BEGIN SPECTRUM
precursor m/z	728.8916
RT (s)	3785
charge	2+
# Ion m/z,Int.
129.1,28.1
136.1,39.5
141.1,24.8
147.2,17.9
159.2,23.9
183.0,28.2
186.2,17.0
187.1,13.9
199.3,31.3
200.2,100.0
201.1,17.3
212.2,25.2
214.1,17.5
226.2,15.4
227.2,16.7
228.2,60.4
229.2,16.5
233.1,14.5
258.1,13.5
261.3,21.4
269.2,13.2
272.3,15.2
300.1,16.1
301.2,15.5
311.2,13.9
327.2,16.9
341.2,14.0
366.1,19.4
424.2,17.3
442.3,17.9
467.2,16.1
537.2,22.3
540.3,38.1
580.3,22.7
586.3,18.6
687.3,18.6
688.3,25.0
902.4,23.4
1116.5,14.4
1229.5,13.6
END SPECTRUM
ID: NIITLHDIFENK (firm)
Modified residues: none; Precursor error: -2.4 ppm; Matched intensity: 37%; Cleavages seen: 7 of 11; From protein: Death-associated protein kinase 3 (DAPK3, O43293); Organism: Homo sapiens; Neutral mass: 1455.769 Da; Order taken from the database: N1-I2, H6-I8, F9-E10
Peak identities: 129.1 (y1-H2O), 147.2 (y1), 200.2 (a2), 228.2 (b2), 261.3 (y2), 341.2 (b3), 424.2 (b4-H2O), 442.3 (b4), 537.2 (y4), 902.4 (y7), 1116.5 (y9)

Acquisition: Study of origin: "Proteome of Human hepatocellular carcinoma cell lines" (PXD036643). The sample derives from Homo sapiens. Recorded for this sample: run type: fraction series; strain: HCCLM3; material: cultured cells; health: hepatocellular carcinoma; medium: DMEM with 10% fetal bovine serum; extract: whole-cell lysate tryptic peptides, high-pH reversed-phase fractionated; fraction: 6. Protease used: trypsin. Peptides were fragmented with HCD and the spectra were recorded on Q Exactive HF. Fragment tolerance: 0.5 m/z.